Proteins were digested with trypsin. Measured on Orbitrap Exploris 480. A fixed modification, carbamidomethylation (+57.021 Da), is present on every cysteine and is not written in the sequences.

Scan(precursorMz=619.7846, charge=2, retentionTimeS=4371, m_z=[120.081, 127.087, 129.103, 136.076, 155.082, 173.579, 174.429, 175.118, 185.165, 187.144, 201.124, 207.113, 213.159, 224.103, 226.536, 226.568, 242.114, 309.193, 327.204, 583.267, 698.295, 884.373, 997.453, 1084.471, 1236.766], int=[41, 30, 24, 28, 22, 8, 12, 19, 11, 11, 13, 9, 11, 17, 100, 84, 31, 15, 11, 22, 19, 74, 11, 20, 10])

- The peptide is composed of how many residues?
  Residue count: 10.

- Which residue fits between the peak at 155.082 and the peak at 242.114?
  Here the gap is 87.032, a match for serine (S) with its residue mass of 87.032.

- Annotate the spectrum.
  y1 +R at 175.118 | y4 +TFC at 583.267 | y5 +D at 698.295 | y6 +W at 884.373 | y7 +I at 997.453 | y8 +S at 1084.471 | b2 +GP at 155.082 | b3 +S at 242.114 | b3-H2O at 224.103 | a2 at 127.087 | int SI at 201.124 | imm(F) at 120.081

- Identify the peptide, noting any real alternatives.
  GPSIWDTFCR
Estimated probability: 0.99

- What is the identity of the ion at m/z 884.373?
  The identity of the m/z 884.373 peak is y6: the last 6 residues (WDTFCR), charge 1+.